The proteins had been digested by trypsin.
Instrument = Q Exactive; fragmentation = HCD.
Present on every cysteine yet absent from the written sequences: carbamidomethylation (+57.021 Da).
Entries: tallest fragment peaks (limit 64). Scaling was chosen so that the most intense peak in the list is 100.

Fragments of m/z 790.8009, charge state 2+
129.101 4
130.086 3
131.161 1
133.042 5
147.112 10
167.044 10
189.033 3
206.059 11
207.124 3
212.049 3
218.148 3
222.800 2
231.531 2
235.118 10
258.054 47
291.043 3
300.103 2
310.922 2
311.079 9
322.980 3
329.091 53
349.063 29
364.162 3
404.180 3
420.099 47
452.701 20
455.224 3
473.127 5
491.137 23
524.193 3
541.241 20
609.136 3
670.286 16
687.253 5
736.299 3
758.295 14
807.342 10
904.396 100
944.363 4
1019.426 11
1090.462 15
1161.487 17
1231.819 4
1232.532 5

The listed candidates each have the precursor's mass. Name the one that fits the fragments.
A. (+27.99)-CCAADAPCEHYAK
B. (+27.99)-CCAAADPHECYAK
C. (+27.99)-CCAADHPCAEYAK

Choice B ((+27.99)-CCAAADPHECYAK).

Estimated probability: 90%
Labelled peaks:
mz,ion
129.101,y1-H2O
130.086,y1-NH3
133.042,Imm-C(cam)
147.112,y1
189.033,b1
207.124,internal-PH-CO
218.148,y2
235.118,internal-PH
349.063,b2
364.162,internal-PHE
404.180,y6^2
420.099,b3
452.701,y7^2
473.127,b4-H2O
491.137,b4
524.193,internal-PHEC
541.241,y4
670.286,y5
687.253,internal-PHECY
758.295,internal-PHECYA
807.342,y6
904.396,y7
1019.426,y8
1090.462,y9
1161.487,y10
1232.532,y11